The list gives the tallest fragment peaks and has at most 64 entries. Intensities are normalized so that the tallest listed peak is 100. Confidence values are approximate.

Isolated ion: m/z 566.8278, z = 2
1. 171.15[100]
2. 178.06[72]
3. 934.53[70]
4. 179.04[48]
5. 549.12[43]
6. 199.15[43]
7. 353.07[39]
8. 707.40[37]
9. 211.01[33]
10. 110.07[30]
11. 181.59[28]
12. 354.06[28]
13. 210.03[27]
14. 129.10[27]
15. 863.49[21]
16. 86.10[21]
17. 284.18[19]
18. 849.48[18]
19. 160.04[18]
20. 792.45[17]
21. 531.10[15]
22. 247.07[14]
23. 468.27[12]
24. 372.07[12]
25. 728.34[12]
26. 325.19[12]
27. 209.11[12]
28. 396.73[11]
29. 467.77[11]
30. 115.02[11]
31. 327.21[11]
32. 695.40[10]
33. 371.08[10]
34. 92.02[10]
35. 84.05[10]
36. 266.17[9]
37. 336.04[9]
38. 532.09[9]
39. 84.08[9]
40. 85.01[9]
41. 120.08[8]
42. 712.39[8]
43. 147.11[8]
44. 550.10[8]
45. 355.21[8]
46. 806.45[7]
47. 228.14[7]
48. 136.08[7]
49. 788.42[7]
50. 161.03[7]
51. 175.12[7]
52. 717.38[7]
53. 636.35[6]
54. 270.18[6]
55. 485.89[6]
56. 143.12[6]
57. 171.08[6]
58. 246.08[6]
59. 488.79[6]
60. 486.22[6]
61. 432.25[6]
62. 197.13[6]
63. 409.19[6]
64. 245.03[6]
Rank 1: VVAGVAN(-nh3)ALAHK
Estimated probability: 0.70
Precursor neutral mass: 1131.641 Da
Peak annotations:
Imm-K-NH3 84.08
Imm-L/I 86.10
Imm-H 110.07
y1-H2O 129.10
y1 147.11
a2 171.15
b2 199.15
int(VAG) 228.14
y2-H2O 266.17
b3 270.18
y2 284.18
b4 327.21
y3 355.21
y9^2 432.25
y10^2 467.77
y10^2 iso1 468.27
y6 636.35
y7 707.40
y8 806.45
y9 863.49
y10 934.53

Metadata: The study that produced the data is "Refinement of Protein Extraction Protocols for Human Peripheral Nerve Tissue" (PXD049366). The sample was taken from Homo sapiens. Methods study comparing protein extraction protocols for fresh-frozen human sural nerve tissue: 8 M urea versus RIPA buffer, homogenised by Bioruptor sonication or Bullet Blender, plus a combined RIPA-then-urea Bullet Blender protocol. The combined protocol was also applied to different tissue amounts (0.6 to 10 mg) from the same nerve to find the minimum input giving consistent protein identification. The proteins had been digested by trypsin. Peptides were fragmented with HCD and the spectra were recorded on Orbitrap Eclipse.